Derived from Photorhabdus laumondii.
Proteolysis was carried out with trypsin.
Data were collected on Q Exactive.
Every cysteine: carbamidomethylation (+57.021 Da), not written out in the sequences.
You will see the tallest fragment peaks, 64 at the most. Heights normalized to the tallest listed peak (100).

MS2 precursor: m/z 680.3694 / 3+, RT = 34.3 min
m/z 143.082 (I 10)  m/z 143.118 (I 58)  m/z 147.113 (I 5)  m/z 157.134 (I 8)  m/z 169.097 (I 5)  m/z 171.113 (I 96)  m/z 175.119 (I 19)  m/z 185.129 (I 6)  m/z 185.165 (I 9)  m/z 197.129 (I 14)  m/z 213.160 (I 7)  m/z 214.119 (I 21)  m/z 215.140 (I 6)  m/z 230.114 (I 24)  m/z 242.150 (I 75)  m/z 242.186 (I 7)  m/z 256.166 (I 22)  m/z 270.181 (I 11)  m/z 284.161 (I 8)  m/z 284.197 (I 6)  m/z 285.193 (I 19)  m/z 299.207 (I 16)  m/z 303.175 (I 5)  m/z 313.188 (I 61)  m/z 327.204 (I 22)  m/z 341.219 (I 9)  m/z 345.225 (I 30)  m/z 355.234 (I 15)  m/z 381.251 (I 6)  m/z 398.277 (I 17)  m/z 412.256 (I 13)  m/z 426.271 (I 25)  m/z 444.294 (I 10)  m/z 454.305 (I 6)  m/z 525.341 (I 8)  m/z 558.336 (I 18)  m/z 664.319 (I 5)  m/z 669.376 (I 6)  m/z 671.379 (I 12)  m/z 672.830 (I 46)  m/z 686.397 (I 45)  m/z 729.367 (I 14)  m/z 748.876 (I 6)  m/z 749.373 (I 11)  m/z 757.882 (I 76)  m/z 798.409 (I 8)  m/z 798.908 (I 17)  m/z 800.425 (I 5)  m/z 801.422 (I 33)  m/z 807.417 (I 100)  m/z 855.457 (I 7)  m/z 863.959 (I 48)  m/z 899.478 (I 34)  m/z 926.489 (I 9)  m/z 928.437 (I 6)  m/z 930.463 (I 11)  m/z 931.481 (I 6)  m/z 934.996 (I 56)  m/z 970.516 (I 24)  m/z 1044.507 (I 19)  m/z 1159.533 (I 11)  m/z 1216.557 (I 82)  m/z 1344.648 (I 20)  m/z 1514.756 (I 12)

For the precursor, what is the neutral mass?
2038.086 Da, the result of (m/z minus 1.00728) times 3.

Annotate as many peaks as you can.
int(AA)	143.08
a2	143.12
int(AI-CO)	157.13
b2	171.11
y1	175.12
int(AI)	185.13
int(IV-CO)	185.17
int(IV)	213.16
int(NV)	214.12
b3	242.15
int(LK)	242.19
int(AAI)	256.17
int(IVG)	270.18
int(AIV)	284.20
a4	285.19
int(GLK)	299.21
b4	313.19
int(AAAI)	327.20
int(AIVG)	341.22
y3	345.23
int(AAIV)	355.23
a5	398.28
b5	426.27
y4	444.29
b6	525.34
y5	558.34
y12-NH3²⁺	664.32
y6-NH3	669.38
y12²⁺	672.83
y6	686.40
y13²⁺	729.37
y14-H2O²⁺	748.88
y14-NH3²⁺	749.37
y14²⁺	757.88
b16²⁺	798.41
y15-NH3²⁺	798.91
y7	801.42
y15²⁺	807.42
y16²⁺	863.96
y17²⁺	899.48
y18-NH3²⁺	926.49
y8	930.46
y8+i	931.48
y18²⁺	935.00
y19²⁺	970.52
y9	1044.51
y10	1159.53
y11	1216.56
y12	1344.65
y14	1514.76

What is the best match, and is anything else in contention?
VAAAIVGLKGDNEDQNVGIR, very strong